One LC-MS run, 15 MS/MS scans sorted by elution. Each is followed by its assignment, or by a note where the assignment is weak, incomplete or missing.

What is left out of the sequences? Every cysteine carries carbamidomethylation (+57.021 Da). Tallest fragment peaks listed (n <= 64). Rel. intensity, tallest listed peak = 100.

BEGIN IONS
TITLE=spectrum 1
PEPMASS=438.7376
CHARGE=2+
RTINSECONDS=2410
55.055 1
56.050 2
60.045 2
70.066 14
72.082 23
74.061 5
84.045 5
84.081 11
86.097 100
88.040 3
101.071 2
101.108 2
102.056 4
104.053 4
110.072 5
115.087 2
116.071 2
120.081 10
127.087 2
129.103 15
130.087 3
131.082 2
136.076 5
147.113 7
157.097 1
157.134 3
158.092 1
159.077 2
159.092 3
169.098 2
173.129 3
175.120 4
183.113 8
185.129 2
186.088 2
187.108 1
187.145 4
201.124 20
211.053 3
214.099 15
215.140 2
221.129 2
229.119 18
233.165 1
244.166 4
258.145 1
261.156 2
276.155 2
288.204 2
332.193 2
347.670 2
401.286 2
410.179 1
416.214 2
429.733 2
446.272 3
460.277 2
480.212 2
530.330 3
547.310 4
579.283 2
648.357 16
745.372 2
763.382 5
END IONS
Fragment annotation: -
ID: no peptide assigned

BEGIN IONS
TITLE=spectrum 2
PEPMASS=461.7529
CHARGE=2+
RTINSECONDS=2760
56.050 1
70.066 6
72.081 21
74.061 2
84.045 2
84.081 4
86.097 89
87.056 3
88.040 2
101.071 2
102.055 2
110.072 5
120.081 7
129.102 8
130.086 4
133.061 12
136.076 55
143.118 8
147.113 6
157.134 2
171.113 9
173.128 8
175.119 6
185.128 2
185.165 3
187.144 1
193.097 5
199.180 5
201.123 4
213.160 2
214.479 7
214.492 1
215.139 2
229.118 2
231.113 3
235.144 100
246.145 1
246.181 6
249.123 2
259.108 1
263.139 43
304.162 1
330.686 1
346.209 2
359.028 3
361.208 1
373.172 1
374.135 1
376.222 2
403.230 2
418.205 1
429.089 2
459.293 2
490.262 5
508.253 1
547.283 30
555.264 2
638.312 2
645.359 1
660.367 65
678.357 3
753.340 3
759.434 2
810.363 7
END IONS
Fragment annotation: 175.119 [y(1) +R] | 304.162 [y(2) +E] | 403.230 [y(3) +V] | 490.262 [y(4) +S] | 547.283 [y(5) +G] | 660.367 [y(6) +L] | 330.686 [y(6)++] | 759.434 [y(7) +V] | 263.139 [b(2) +YV] | 376.222 [b(3) +L] | 235.144 [a(2)] | 143.118 [internal LG-CO] | 171.113 [internal LG] | 185.165 [internal VL-CO] | 201.123 [internal VE-CO] | 213.160 [internal VL] | 229.118 [internal VE] | 373.172 [internal GSVE] | 72.081 [V immonium] | 84.045 [E-H2O immonium] | 86.097 [L/I immonium] | 102.055 [E immonium] | 136.076 [Y immonium]
ID: YVLGSVER - fairly confident

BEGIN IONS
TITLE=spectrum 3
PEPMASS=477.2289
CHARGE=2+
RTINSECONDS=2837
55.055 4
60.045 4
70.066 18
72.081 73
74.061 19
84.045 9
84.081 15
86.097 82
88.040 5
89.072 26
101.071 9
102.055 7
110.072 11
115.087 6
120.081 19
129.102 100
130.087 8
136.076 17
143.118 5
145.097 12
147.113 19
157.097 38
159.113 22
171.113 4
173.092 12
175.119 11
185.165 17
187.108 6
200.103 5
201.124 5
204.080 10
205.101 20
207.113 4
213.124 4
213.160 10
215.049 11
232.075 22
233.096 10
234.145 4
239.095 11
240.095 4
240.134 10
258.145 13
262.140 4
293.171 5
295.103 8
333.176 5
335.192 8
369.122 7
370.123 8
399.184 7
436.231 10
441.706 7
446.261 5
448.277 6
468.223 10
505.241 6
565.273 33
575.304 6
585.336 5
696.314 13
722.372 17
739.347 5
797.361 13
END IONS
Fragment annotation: -
ID: not identified

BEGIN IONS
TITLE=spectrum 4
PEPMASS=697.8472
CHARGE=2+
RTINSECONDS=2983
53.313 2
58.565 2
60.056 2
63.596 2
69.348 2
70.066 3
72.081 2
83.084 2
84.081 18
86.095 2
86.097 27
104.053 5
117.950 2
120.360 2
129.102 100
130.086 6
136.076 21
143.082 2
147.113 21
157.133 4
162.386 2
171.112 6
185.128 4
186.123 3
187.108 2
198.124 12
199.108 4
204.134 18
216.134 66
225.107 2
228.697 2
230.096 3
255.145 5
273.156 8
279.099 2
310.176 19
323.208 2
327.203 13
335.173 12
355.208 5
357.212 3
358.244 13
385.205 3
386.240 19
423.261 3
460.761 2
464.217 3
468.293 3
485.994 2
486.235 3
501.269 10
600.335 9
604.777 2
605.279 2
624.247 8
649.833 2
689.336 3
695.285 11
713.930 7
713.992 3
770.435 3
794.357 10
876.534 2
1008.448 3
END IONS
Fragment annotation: -
ID: no peptide assigned

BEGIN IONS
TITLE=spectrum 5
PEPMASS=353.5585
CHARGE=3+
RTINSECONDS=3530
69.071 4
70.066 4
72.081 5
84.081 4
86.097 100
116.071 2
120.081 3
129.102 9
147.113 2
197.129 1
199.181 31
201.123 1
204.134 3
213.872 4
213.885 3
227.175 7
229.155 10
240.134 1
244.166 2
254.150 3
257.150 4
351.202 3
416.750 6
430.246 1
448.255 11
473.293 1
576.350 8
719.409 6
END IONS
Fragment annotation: -
ID: not identified

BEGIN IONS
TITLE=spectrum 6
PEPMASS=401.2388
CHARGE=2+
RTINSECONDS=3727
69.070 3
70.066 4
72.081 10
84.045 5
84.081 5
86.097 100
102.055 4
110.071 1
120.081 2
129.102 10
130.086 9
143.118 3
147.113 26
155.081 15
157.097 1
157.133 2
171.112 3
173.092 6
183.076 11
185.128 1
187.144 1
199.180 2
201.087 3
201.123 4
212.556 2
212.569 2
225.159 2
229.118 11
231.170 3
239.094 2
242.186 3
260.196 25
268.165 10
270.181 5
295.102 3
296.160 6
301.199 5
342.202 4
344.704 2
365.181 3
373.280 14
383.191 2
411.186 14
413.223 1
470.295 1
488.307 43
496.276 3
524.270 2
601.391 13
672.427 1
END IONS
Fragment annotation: 147.113 [y(1) +K] | 260.196 [y(2) +L] | 373.280 [y(3) +I] | 488.307 [y(4) +D] | 601.391 [y(5) +I] | 301.199 [y(5)++] | 672.427 [y(6) +A] | 201.087 [b(2) +EA] | 129.102 [y(1)-H2O] | 130.086 [y(1)-NH3] | 242.186 [y(2)-H2O] | 470.295 [y(4)-H2O] | 183.076 [b(2)-H2O] | 296.160 [b(3)-H2O] | 411.186 [b(4)-H2O] | 524.270 [b(5)-H2O] | 102.055 [a(1)] | 173.092 [a(2)] | 157.133 [internal AI-CO] | 185.128 [internal AI] | 201.123 [internal ID-CO] | 229.118 [internal ID] | 342.202 [internal IDI] | 84.045 [E-H2O immonium] | 84.081 [K-NH3 immonium] | 86.097 [L/I immonium]
ID: EAIDILK - confident

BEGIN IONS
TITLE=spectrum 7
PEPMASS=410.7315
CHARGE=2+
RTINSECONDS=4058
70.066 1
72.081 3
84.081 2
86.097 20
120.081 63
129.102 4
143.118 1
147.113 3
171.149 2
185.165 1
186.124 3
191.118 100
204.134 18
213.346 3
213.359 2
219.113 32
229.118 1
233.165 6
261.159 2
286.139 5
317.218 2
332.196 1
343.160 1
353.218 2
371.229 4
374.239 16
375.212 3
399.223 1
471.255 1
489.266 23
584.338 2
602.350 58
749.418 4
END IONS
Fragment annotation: 147.113 [y(1) +K] | 204.134 [y(2) +G] | 374.239 [y(4) +VA] | 261.159 [y(5)++ +F] | 229.118 [b(2) +ID] | 129.102 [y(1)-H2O] | 186.124 [y(2)-H2O] | 72.081 [V immonium] | 84.081 [K-NH3 immonium] | 86.097 [L/I immonium] | 120.081 [F immonium]
ID: IDAFVAGK - tentative; alternatively LFDQIGK - doubtful
Different peptides fit this precursor.

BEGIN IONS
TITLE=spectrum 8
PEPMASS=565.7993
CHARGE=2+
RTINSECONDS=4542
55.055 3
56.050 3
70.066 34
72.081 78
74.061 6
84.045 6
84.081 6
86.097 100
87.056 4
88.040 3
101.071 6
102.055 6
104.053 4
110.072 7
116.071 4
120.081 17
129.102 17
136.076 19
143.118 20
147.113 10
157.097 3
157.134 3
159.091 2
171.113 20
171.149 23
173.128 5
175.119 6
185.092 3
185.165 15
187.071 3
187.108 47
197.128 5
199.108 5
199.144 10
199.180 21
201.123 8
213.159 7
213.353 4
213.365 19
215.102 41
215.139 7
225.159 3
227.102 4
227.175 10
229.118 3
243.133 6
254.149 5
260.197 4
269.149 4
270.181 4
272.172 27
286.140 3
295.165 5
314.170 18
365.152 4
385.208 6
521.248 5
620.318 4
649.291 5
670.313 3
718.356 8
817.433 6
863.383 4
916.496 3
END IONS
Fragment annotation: 147.113 [y(1) +K] | 260.197 [y(2) +L] | 718.356 [y(6)] | 817.433 [y(7) +V] | 916.496 [y(8) +V] | 215.102 [b(2) +DV] | 314.170 [b(3) +V] | 129.102 [y(1)-H2O] | 88.040 [a(1)] | 187.108 [a(2)] | 171.149 [internal VV-CO] | 199.144 [internal VV] | 201.123 [internal VE-CO] | 215.139 [internal EL-CO] | 229.118 [internal VE] | 243.133 [internal EL] | 72.081 [V immonium] | 84.045 [E-H2O immonium] | 84.081 [K-NH3 immonium] | 86.097 [L/I immonium] | 102.055 [E immonium]
ID: DVVVDDVELK - tentative

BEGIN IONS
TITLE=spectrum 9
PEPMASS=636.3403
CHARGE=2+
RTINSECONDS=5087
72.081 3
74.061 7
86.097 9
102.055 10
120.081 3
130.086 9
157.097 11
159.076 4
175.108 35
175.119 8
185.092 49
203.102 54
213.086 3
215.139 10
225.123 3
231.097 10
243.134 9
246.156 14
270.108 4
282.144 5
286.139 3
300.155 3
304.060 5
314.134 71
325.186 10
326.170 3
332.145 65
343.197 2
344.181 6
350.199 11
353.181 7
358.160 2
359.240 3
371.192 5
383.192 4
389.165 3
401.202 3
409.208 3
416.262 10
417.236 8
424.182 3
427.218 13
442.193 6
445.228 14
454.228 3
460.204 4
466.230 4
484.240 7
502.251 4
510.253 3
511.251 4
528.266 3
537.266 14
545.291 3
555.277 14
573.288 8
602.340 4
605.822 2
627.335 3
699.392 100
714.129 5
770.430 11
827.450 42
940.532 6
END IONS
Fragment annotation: -
ID: unidentified

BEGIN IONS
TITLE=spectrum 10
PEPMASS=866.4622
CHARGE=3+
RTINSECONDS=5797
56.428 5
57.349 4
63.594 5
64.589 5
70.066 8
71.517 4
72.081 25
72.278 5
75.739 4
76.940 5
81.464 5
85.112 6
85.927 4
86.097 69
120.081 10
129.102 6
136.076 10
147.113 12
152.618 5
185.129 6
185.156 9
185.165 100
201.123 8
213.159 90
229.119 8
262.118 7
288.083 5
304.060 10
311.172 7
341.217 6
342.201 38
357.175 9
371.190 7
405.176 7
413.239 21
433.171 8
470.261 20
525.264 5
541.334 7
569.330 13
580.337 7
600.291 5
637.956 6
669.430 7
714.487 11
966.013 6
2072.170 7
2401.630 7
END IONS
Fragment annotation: -
ID: no confident match

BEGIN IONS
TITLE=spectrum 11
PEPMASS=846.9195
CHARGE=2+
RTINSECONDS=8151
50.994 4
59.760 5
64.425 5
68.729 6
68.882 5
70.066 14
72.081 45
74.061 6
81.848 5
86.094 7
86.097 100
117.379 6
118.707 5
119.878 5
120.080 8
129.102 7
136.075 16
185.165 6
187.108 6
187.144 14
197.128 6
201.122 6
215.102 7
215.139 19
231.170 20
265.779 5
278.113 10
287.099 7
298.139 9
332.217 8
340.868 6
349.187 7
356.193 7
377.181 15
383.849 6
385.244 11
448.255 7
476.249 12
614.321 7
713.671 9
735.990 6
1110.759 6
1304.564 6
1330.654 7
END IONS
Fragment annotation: -
ID: no reliable match

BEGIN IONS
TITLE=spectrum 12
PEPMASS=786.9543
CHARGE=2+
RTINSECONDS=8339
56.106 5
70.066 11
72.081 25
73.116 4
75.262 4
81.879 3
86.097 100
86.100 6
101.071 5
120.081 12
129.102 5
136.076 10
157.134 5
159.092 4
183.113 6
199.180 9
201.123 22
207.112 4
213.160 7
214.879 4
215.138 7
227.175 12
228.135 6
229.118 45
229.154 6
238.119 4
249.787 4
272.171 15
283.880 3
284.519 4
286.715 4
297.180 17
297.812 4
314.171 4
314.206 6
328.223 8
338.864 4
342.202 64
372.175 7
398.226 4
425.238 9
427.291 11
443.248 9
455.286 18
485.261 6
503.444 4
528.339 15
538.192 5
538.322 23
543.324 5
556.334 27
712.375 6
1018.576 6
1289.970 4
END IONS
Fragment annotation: -
ID: no confident match

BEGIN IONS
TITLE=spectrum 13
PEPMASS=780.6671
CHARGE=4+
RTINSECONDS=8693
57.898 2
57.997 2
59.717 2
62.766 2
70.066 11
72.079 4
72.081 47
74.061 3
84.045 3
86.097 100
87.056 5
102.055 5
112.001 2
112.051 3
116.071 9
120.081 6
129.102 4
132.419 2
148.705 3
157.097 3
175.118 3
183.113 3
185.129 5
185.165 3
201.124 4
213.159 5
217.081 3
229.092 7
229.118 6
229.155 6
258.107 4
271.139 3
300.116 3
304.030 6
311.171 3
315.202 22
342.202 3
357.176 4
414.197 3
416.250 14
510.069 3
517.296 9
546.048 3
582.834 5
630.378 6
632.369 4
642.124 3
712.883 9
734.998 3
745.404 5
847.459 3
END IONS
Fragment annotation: -
ID: unassigned

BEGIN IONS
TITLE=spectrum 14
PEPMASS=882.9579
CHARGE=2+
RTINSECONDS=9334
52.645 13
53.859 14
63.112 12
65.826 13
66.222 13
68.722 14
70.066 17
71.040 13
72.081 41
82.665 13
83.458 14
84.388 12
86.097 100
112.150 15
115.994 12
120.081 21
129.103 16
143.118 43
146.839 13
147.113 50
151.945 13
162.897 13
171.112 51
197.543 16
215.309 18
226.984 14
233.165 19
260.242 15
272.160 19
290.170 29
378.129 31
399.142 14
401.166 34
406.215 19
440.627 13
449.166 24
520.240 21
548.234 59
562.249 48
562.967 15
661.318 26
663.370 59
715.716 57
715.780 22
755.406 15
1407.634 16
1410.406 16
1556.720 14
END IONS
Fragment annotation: -
ID: no confident match

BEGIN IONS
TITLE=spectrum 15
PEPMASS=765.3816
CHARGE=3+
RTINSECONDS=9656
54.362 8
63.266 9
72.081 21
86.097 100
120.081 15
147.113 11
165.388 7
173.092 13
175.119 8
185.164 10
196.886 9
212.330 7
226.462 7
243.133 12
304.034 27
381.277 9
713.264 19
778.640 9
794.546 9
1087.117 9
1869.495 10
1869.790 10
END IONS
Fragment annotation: -
ID: none found

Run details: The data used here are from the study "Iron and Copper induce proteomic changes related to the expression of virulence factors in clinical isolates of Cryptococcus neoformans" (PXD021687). The analysed material came from Cryptococcus neoformans VNI. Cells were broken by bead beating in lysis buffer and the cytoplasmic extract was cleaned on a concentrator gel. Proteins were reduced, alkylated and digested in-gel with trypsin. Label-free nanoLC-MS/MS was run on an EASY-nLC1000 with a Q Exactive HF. Recorded for this sample: strain: clinical isolate 2807 (VNI); material: cytoplasmic protein extract of yeast cells; medium: minimal medium. Enzyme: trypsin. Instrument: Q Exactive HF.